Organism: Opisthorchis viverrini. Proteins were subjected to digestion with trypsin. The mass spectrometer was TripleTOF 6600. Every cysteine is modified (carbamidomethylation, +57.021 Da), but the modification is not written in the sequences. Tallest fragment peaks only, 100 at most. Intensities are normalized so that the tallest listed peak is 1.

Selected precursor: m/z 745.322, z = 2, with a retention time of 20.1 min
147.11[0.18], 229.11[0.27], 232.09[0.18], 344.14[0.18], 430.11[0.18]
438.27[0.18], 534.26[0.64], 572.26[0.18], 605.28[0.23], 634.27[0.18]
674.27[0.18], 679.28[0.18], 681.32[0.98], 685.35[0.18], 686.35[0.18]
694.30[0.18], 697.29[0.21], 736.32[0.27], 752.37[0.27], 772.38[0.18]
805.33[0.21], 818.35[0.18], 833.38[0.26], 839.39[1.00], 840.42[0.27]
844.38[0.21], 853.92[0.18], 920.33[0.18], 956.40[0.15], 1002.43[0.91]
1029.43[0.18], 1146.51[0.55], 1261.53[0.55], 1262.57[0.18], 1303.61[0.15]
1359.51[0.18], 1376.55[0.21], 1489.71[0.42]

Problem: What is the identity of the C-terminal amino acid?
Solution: Lysine, i.e. K.

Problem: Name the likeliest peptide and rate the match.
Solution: LDDGSYSAFGQSDK
Reliability: near certain, 99%
Could also be: none in contention

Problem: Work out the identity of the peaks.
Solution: 229.11: b2 | 344.14: b3 | 534.26: y5 | 681.32: y6 | 736.32: p-H2O^2 | 752.37: y7 | 839.39: y8 | 956.40: b9 | 1002.43: y9 | 1146.51: y11 | 1261.53: y12 | 1359.51: y13-NH3 | 1376.55: y13

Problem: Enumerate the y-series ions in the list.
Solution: y5, y6, y7, y8, y9, y11, y12 and y13.

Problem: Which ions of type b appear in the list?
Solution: b2, b3 and b9.

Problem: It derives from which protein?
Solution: EGF-like domain-containing protein (T265_13202, A0A074ZT72), residues 1263 to 1276 (not unique: other genes encoding it, 1).